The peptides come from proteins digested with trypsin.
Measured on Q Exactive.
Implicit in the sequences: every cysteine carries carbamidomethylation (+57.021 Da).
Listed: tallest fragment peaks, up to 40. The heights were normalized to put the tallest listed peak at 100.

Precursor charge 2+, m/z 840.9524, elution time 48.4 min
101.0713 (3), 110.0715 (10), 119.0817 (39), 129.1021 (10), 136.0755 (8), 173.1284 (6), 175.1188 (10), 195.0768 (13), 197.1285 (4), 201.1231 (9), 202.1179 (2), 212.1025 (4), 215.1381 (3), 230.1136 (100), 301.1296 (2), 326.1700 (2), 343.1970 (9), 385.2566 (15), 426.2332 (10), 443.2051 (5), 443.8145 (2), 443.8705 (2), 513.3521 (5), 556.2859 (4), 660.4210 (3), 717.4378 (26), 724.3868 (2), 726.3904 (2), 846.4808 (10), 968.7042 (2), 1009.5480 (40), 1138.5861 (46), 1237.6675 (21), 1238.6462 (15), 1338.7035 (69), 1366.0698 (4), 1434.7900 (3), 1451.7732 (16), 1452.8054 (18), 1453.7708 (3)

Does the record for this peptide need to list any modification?
Nope.

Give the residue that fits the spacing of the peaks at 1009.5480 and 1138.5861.
A difference of 129.0381 is observed; it matches glutamate (E), residue mass 129.0426.

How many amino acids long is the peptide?
Number of residues: 14.

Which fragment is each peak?
175.1188,y1 +R
385.2566,y3 +PI
513.3521,y4 +K
660.4210,y5 +F
717.4378,y6 +G
846.4808,y7 +E
1009.5480,y8 +Y
1138.5861,y9 +E
1237.6675,y10 +V
1338.7035,y11 +T
1451.7732,y12 +I
726.3904,y12(2+)
230.1136,b2 +TQ
343.1970,b3 +I
212.1025,b2-18
326.1700,b3-17
426.2332,b4-18
202.1179,a2
173.1284,TV-28 internal
197.1285,IT-18 internal
201.1231,TV internal
215.1381,IT internal
101.0713,immonium Q
136.0755,immonium Y

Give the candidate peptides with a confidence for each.
TQITVEYEGFKPIR
P(correct): 99%

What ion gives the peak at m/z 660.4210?
For m/z 660.4210, the assignment is y5: the last 5 residues (FKPIR), charge 1+.

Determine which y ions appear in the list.
y1, y3, y4, y5, y6, y7, y8, y9, y10, y11 and y12.